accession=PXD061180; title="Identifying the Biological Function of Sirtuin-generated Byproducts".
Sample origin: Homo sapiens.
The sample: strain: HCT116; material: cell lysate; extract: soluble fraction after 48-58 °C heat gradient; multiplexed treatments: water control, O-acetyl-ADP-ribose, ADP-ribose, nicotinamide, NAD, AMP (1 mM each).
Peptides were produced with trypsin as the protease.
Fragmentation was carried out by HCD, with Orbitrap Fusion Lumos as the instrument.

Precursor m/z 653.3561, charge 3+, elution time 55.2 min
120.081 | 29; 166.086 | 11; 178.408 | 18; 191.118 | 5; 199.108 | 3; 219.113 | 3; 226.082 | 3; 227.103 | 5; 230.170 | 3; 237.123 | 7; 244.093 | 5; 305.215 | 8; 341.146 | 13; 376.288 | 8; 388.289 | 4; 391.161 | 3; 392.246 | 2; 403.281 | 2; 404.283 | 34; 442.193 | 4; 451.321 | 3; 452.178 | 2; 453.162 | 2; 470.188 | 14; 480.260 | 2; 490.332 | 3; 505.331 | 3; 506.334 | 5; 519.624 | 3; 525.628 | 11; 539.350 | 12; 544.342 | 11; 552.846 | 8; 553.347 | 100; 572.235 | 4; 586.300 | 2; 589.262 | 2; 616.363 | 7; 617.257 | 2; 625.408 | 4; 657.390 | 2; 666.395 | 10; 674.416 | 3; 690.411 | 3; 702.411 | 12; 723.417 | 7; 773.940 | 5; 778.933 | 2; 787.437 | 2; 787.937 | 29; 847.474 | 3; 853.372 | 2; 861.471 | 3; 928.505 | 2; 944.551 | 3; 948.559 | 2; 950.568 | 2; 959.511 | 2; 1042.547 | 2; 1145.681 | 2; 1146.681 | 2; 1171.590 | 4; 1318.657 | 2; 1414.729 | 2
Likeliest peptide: [+304.2071]-VPDGK[+304.2071]PENEFAF
How sure: firm, 99%
Mods: a TMTpro tag on the N-terminus and a TMTpro tag on K5 | Calculated mass: 1957.0442 Da | Precursor error: +1.1 ppm | Share of listed intensity explained: 71% | Bonds covered: 8 of 11 | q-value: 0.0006 | Protein match: Inorganic pyrophosphatase (PPA1, Q15181) | Protein positions: 195-206 | Organism: Homo sapiens | Residues whose order the peaks leave open: P2-D3, G4-K5, P6-E7
Ions assigned:
166.09	y1+
237.12	y2+
853.37	y7+
404.28	b1+
616.36	b3+
553.35	b5++
666.40	b7++
723.42	b8++
787.94	b9++
861.47	b10++
219.11	y2-H2O+
544.34	b5-H2O++
657.39	b7-H2O++
778.93	b9-H2O++
376.29	a1+
199.11	int PE-CO
226.08	int EN-H2O
227.10	int PE
244.09	int EN
341.15	int PEN
391.16	int NEF
470.19	int PENE
490.33	int GK[+304.2071]
617.26	int PENEF
702.41	int PDGK[+304.2071]
928.51	int PDGK[+304.2071]PE
120.08	immonium F
305.22	intact tag